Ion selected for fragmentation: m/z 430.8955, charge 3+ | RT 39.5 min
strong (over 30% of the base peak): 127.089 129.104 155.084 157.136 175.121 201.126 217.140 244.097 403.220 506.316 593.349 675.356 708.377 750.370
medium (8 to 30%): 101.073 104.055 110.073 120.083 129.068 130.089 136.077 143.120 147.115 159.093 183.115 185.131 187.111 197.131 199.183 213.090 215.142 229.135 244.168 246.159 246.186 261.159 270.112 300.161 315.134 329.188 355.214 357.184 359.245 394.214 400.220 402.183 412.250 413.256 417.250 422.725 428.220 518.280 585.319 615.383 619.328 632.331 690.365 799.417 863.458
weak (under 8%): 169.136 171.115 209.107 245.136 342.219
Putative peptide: AGADIIMTYHAK
Estimated confidence: near certain
Modified residues: none; Elemental formula: C57H91N15O17S; Monoisotopic mass: 1289.6438 Da; Precursor mass error: +16.1 ppm; Bond coverage: 8 of 11; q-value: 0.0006; From protein: Delta-aminolevulinic acid dehydratase (hemB, A0A291KIZ4); Position in protein: 310-321; Protein's organism: Brochothrix thermosphacta; Measured neutral mass: 1289.665 Da; Order not shown by the fragments: A1-G2, A3-D4, H10-A11
Interpreted peaks:
a2: 101.073
Imm-M: 104.055
Imm-H: 110.073
b2: 129.068
y1-18: 129.104
y1-17: 130.089
Imm-Y: 136.077
y1: 147.115
y2-17: 201.126
internal GAD: 244.097
internal ADI: 300.161
b4: 315.134
y3: 355.214
internal GADI: 357.184
internal TYH: 402.183
b5: 428.220
y4: 518.280
y5: 619.328
y6: 750.370
y7: 863.458
Probably co-isolated: GPDSFLAR (2+), giving b2 155.084, y1 175.121, y2 246.159, b3 270.112, y3 359.245, y4 506.316, y5 593.349, y6 708.377

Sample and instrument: Protein digestion was performed with trypsin. Run on Q Exactive HF-X, fragmented with HCD.